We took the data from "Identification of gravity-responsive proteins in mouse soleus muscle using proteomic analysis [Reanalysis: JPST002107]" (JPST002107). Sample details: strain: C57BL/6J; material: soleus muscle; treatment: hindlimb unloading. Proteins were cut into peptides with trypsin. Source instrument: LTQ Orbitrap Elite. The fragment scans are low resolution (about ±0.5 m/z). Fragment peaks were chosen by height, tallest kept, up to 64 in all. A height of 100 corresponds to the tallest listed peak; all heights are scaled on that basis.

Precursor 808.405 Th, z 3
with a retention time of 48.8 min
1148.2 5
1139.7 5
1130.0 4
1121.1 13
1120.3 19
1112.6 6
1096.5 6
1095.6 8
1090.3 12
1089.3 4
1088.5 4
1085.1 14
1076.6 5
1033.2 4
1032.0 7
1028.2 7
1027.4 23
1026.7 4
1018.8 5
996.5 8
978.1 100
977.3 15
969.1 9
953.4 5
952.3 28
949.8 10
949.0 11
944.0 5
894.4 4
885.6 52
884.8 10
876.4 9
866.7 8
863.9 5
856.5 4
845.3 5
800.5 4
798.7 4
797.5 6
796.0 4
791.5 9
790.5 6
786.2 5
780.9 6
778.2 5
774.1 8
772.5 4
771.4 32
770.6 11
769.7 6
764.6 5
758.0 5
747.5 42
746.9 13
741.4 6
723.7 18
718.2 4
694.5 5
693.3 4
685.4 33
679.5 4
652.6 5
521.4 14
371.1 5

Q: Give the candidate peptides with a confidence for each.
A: LAADVGKGSSQREFNGLGDC(cam)LTK (confidence 99%)

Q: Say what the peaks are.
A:
y19+++: 685.4
b19++: 952.3
y19++: 1027.4
y21++: 1120.3
b14++ or y20+++: 723.7
y9 or y18++: 977.3
y4: 521.4
y17++: 949.0
y16++: 884.8
b20++: 1032.0
b15++: 780.9
b4: 371.1
y6: 693.3
b21++: 1088.5
y15++: 856.5

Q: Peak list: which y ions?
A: y4, y6, y15, y16, y17, y19 and y21.